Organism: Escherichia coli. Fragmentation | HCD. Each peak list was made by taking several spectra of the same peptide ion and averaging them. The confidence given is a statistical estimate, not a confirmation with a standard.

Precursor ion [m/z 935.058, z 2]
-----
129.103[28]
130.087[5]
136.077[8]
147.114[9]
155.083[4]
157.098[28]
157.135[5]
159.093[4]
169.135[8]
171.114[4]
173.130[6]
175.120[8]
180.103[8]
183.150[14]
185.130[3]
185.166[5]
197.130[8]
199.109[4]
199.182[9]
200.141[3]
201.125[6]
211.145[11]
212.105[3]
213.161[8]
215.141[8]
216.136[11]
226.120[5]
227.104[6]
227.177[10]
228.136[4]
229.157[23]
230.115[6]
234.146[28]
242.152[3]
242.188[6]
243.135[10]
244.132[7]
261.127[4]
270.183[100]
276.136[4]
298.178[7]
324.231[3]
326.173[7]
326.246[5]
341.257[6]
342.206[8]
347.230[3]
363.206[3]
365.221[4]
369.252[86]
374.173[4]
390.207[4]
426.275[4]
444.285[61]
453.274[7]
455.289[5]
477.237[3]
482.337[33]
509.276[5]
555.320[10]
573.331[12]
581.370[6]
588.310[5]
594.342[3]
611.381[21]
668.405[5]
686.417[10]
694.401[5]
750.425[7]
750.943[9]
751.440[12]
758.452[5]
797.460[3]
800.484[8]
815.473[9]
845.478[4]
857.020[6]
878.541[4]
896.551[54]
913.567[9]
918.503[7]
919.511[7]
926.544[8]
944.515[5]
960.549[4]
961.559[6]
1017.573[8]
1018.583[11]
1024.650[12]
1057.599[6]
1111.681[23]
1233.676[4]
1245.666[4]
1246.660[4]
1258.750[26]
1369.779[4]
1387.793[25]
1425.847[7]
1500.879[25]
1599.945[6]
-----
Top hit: [Carbamyl]-LLVLEFSKPIIEPLSK
How sure: 0.99
Modifications: carbamylation on the N-terminus
Monoisotopic mass: 1868.1023 Da
Matched intensity: 77%
Cleavages seen: 14 of 15
Organism: Escherichia coli
Order not fixed by the main ion series: P9-I10
Fragment assignments:
ion	m/z
b2	270.183
b3	369.252
y4	444.285
y8	896.551
b4	482.337
y2	234.146
a1	129.103
b1	157.098
y11	1258.750
y13	1500.879
y12	1387.793
y10	1111.681
b5	611.381
internal-PI-28	183.150
y9	1024.650
y13^2+i	751.440
y5	573.331
internal-PI	211.145
y2-18	216.136
internal-II	227.177
y6	686.417
y5-18	555.320
internal-LE	243.135
y1	147.114
internal-II-28	199.182
y13^2	750.943
y14^2	800.484
internal-VLE	342.206
internal-LV	213.161
p-17^2	926.544
internal-LE-28	215.141
internal-PLS	298.178
internal-PIIE	453.274
b12	1425.847
a3	341.257
internal-EP	227.104
y14	1599.945
y15^2	857.020
internal-LS	201.125
internal-LS-28	173.130
a2	242.188
internal-LVLE	455.289
internal-LVL	326.246
y6-18	668.405
internal-LV-28	185.166
y12^2	694.401
b6	758.452
y1-17	130.087
y8-18	878.541
internal-EP-28	199.109
y4-18	426.275
y12-18	1369.779
b7	845.478
internal-LEF	390.207
internal-FSK	363.206
y3	347.230
internal-PII	324.231
internal-LEFS	477.237